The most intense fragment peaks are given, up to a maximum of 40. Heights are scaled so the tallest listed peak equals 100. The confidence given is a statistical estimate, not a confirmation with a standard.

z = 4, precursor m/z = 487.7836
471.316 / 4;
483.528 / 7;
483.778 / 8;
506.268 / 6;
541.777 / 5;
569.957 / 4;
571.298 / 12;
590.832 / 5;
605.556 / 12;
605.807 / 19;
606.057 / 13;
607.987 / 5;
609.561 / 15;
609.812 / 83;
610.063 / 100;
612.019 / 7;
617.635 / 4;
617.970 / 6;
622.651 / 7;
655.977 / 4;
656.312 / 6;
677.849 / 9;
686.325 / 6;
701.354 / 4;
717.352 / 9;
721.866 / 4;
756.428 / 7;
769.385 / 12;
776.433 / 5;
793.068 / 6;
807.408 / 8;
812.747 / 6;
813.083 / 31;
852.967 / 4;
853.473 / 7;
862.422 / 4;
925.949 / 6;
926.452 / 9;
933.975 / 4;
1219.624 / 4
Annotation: 483.53 -> precursor-NH3(4+); 483.78 -> precursor-NH3(4+) M+1; 590.83 -> y11(2+); 612.02 -> c17(3+); 852.97 -> z16(2+); 853.47 -> c16(2+)
ID: VKELIANPSDKPAPEVKI, probability 0.60
Measured neutral mass: 1947.105 Da

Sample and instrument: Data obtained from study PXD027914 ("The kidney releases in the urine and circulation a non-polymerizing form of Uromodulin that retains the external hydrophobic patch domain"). The sample: organism: Homo sapiens; method: Orbitrap Fusion Lumos, trypsin digest, EThcD. The protease here was trypsin. The fragmentation method was EThcD.